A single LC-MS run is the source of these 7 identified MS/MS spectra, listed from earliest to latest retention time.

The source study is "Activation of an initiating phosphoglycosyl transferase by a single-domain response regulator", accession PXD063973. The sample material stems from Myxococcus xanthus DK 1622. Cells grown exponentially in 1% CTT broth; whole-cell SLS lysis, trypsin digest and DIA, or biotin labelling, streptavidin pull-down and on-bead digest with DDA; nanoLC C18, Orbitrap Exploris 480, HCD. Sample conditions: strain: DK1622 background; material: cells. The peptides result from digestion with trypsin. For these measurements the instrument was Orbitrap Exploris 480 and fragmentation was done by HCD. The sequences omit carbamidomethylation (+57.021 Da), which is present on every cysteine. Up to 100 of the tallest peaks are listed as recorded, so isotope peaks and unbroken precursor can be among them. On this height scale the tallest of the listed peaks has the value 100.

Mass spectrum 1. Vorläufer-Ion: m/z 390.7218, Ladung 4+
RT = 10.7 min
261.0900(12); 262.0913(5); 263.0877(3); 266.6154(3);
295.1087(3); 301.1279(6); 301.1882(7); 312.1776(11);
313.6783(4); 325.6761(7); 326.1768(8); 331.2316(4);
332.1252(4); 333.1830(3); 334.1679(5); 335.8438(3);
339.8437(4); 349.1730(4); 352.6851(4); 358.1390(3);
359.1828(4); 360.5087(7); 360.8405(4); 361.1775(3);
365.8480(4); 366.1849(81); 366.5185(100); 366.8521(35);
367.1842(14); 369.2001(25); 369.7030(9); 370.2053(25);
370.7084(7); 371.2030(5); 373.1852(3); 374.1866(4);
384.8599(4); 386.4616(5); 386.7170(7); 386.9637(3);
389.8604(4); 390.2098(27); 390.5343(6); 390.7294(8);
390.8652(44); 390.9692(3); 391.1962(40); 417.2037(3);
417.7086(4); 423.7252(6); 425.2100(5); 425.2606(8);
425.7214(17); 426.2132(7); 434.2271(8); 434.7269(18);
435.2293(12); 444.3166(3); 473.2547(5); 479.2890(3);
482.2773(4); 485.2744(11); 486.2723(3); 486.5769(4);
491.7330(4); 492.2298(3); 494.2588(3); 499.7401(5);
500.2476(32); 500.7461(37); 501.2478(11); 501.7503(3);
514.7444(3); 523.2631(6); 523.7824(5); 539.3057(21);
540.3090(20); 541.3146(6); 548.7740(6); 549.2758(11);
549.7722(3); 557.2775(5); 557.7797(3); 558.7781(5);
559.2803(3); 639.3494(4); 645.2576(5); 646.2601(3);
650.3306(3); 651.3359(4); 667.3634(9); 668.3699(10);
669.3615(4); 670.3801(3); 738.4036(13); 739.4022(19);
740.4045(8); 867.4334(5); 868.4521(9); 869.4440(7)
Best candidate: KNTAVHEAGHALLAK 0.90
Peak labels: b6++ (326.18) | b8++ (426.21) | b10++ (523.26) | parent-NH3++++ (386.46) | y10++ (523.78) | b11++ (558.78) | b10+++ (349.17) | y3 (331.23) | b8-NH3++ (417.71) | b10-NH3++ (514.74) | y4 (444.32) | b11++ isotope (559.28)
Likely co-fragmented peptide: YHTQDVLHR (3+, m/z 390.20): b2 (301.13) | y2 (312.18) | y3 (425.26) | y5 (639.35) | b5 (645.26) | y7 (868.45)

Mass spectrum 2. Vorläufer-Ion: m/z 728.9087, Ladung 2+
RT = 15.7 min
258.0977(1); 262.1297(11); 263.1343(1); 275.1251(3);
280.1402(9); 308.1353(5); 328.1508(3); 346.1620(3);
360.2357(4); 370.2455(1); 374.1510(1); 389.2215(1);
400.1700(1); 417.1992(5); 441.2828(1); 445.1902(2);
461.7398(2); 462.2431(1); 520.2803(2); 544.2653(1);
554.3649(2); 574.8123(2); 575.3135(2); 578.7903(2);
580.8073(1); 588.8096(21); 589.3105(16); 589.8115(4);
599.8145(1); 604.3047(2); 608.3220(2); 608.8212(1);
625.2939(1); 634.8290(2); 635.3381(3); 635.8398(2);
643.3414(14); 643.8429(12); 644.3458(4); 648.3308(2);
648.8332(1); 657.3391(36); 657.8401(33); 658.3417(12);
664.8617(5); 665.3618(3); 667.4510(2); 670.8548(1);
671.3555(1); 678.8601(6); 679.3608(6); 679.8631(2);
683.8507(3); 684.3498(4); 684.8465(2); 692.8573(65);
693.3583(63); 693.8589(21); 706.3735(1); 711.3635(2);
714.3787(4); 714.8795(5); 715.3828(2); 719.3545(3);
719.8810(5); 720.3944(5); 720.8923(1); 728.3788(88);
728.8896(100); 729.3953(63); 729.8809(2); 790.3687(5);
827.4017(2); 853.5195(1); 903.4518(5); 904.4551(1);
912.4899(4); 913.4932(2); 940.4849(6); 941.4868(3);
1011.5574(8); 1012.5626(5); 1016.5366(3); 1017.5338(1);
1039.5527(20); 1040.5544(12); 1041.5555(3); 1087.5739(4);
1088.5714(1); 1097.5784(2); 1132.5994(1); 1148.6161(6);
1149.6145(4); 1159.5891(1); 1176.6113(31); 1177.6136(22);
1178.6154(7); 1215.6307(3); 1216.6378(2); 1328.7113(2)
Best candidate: KLQALLADEDGRK 0.90
Peak labels: y8 (903.45) | parent-NH3++ (720.39) | y12++ (664.86) | y7 (790.37) | y10 (1087.57) | y3 (360.24) | y12++ isotope (665.36) | y9 (1016.54) | y11 (1215.63) | y5 (604.30) | b5 (554.36) | b6 (667.45) | y11++ (608.32) | y12 (1328.71) | b10 (1097.58) | y11 isotope (1216.64) | parent-NH3++ isotope (720.89) | y10 isotope (1088.57) | b3 (370.25) | y8 isotope (904.46) | y11++ isotope (608.82) | b4 (441.28) | y9 isotope (1017.53) | b8 (853.52)

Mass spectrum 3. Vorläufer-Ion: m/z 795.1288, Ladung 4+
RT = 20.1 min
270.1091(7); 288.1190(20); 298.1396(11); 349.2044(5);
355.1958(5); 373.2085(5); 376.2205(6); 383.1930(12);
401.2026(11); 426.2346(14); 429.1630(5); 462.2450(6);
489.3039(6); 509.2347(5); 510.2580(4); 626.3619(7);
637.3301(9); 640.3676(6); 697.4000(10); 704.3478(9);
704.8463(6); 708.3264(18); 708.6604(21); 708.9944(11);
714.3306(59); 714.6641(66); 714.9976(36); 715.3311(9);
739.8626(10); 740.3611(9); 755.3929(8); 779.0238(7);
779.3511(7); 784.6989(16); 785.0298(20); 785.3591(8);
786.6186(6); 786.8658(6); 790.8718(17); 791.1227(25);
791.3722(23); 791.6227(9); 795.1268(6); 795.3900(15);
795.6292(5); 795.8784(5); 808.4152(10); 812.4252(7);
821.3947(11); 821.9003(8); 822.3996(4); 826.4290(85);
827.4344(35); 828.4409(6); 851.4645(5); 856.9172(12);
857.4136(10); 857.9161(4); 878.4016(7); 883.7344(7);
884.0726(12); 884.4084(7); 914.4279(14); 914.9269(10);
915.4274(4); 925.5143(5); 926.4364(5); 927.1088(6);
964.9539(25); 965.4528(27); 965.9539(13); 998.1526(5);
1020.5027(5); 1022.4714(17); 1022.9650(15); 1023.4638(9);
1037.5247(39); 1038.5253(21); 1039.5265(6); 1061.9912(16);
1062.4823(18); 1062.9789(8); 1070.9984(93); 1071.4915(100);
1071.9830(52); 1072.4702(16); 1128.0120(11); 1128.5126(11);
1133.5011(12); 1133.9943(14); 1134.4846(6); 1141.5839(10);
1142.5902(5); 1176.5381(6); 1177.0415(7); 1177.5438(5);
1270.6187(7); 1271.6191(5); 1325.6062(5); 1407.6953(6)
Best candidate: ADTLKPEAPNPDTDAYAHESELDAHLQTK 0.99
Peak labels: y19++ isotope (1071.49) | y19++ (1071.00) | b8 (826.43) | y19+++ isotope (714.66) | y19+++ (714.33) | b10 (1037.52) | y19+++ 2nd isotope (715.00) | b8 isotope (827.43) | y17++ isotope (965.45) | y17++ (964.95) | parent-NH3++++ isotope (791.12) | parent-NH3++++ 2nd isotope (791.37) | b10 isotope (1038.53) | y21+++ isotope (785.03) | b3 (288.12) | parent-NH3++++ (790.87) | y18++ (1022.47) | y21+++ (784.70) | y19-H2O++ (1061.99) | y18++ isotope (1022.97) | y16++ (914.43) | int KPEA (426.23) | y17++ 2nd isotope (965.95) | y15++ (856.92) | b4-H2O (383.19) | y24+++ isotope (884.07) | b4 (401.20) | y20++ isotope (1128.51) | y20++ (1128.01) | y14++ (821.39) | int PEA (298.14) | b8-H2O (808.42) | y6 (697.40) | y16++ isotope (914.93) | y15++ isotope (857.41) | y10 (1141.58) | y13++ (739.86) | y19+++ 3rd isotope (715.33) | y18++ 2nd isotope (1023.46) | parent-NH3++++ 3rd isotope (791.62) | y12++ (704.35) | y13++ isotope (740.36) | y21+++ 2nd isotope (785.36) | y14++ isotope (821.90) | b7 (755.39) | y21++ isotope (1177.04) | y24+++ (883.73) | b3-H2O (270.11) | y24+++ 2nd isotope (884.41) | y11 (1270.62) | y7 (812.43) | b9++ (462.25) | b10 2nd isotope (1039.53) | y12 (1407.70) | y21++ (1176.54) | b8 2nd isotope (828.44) | parent++++ (795.13) | y3 (376.22) | y4 (489.30) | y12++ isotope (704.85) | int PEAPN (509.23) | int PDTD (429.16) | y21++ 2nd isotope (1177.54) | y10 isotope (1142.59) | y6++ (349.20) | b10-NH3 (1020.50) | y25+++ (926.44) | a4 (373.21) | y8 (925.51) | y11 isotope (1271.62) | int KPE (355.20) | y15++ 2nd isotope (857.92) | y16++ 2nd isotope (915.43) | y14++ 2nd isotope (822.40) | b10-H2O++ (510.26)

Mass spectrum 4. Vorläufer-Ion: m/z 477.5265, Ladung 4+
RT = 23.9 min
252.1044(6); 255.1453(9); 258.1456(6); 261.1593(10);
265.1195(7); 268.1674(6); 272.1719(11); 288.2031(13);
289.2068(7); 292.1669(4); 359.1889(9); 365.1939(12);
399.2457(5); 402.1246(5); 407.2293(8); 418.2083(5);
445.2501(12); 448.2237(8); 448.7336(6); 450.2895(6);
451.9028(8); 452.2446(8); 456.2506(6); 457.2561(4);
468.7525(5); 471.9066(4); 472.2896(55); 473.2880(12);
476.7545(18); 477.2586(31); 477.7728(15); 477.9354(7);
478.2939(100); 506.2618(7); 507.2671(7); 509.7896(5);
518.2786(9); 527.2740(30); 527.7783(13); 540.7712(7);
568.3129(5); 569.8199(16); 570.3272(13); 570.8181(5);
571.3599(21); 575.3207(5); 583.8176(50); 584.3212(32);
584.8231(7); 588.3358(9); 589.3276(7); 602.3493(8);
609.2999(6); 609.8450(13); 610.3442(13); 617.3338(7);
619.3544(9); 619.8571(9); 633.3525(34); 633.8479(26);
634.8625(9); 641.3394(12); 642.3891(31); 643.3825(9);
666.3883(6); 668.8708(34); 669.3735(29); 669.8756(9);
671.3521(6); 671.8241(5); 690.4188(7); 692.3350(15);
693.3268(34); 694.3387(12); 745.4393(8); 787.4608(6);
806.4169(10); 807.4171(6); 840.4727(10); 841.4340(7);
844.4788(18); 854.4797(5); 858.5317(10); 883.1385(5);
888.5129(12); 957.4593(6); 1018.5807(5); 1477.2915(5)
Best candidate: LRADGARPDTLVAVSLPR 0.90
Peak labels: y4 (472.29) | b11++ (583.82) | b13++ (668.87) | b12++ (633.35) | b11++ isotope (584.32) | y6 (642.39) | b10++ (527.27) | b13++ isotope (669.37) | y5 (571.36) | b10++ isotope (527.78) | y17-H2O++ (888.51) | y2 (272.17) | b13++ 2nd isotope (669.88) | y2-NH3 (255.15) | b10-H2O++ (518.28) | b11++ 2nd isotope (584.82) | b4 (456.25) | int AVS (258.15)

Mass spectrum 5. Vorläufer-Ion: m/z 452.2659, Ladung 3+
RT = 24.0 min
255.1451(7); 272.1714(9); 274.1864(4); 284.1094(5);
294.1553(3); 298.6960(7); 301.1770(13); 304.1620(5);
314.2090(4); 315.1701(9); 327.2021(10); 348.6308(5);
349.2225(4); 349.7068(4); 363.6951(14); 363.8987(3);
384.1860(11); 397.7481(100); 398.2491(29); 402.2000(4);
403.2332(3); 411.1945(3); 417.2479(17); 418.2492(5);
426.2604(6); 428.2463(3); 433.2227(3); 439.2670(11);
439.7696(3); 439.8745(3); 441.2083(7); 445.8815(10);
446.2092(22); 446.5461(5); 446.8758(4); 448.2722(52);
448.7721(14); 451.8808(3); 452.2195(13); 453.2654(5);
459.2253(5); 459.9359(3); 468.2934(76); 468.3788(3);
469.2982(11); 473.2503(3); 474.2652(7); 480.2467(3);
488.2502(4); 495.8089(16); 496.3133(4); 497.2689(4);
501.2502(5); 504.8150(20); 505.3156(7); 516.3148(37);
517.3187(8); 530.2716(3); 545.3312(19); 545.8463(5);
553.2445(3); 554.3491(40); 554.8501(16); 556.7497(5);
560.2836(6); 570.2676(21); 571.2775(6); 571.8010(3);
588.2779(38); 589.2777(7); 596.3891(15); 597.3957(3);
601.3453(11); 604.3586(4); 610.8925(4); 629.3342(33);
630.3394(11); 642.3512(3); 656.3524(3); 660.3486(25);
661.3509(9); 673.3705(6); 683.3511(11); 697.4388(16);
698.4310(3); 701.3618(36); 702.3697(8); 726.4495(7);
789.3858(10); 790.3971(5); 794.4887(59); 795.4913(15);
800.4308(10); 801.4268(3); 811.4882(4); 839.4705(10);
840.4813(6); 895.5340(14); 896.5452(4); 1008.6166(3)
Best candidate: FERPVPIVLER 0.90
Peak labels: y4 (516.31) | b5 (629.33) | y3 (417.25) | b6++ (363.70) | b5 isotope (630.34) | a5 (601.35) | b7 (839.47) | b5++ (315.17) | y4 isotope (517.32) | y6 (726.45) | b7 isotope (840.48) | y3 isotope (418.25) | y2 (304.16) | y10++ (604.36) | b3 (433.22) | b4 (530.27)

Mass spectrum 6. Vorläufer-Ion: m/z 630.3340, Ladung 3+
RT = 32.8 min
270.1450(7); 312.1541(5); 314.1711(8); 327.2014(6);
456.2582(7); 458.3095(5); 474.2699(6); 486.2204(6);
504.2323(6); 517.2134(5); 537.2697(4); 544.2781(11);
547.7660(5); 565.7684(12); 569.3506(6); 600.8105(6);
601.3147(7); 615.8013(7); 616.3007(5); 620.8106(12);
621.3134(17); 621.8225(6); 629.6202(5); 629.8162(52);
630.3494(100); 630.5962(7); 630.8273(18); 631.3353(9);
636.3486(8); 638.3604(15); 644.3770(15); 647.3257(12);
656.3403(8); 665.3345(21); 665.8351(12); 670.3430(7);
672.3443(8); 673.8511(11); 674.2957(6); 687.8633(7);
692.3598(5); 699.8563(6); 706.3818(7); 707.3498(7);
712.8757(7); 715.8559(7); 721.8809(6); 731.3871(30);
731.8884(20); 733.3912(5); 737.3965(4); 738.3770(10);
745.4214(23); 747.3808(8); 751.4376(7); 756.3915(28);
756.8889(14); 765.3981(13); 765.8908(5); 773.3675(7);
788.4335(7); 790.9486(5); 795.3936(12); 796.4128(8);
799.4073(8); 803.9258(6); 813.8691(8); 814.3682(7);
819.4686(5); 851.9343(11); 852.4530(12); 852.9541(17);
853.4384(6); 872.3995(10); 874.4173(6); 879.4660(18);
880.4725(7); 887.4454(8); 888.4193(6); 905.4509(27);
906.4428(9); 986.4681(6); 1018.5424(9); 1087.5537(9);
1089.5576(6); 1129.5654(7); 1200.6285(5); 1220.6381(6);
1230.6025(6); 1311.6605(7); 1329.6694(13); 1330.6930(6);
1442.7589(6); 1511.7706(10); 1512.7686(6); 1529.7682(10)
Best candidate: VTSTDEQLGRIELSLVE 0.90
Peak labels: b14-H2O++ (756.39) | b12++ (665.33) | b14-H2O++ isotope (756.89) | b14++ (765.40) | b12 (1329.67) | b12++ isotope (665.84) | b10++ (544.28) | b14 (1529.77) | b14-H2O (1511.77) | b10 (1087.55) | b12-H2O++ (656.34) | b11++ isotope (601.31) | b12-H2O (1311.66) | b13-H2O++ (712.88) | b3-H2O (270.15) | int GRIE (456.26) | b8 (874.42) | b13 (1442.76) | b13++ (721.88) | b5-H2O (486.22) | b14-H2O isotope (1512.77) | b5 (504.23) | b11++ (600.81) | b11 (1200.63)
Likely co-fragmented peptide: VVDGDAIMAICTGELVAR (3+, m/z 630.65): b3 (314.17) | y4 (458.31) | y6 (644.38) | b7 (670.34) | y7 (745.42) | y8 (905.45) | y9 (1018.54)

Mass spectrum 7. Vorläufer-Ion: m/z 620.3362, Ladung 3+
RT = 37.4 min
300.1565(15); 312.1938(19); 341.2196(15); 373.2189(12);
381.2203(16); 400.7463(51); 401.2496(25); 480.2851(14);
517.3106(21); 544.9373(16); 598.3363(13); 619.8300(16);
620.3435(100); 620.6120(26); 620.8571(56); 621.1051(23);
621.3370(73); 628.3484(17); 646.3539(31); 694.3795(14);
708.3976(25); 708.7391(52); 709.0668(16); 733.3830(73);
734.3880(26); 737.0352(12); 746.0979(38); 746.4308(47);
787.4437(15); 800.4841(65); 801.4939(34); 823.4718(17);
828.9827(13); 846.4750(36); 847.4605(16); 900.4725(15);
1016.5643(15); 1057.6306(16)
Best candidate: LGEILMDAGLLSETQLR 0.90
Peak labels: y6 (733.38) | y7 (846.48) | y5 (646.35) | y6 isotope (734.39) | y4 (517.31) | y5-H2O (628.35) | y9 (1016.56) | b3 (300.16) | y8++ (480.29)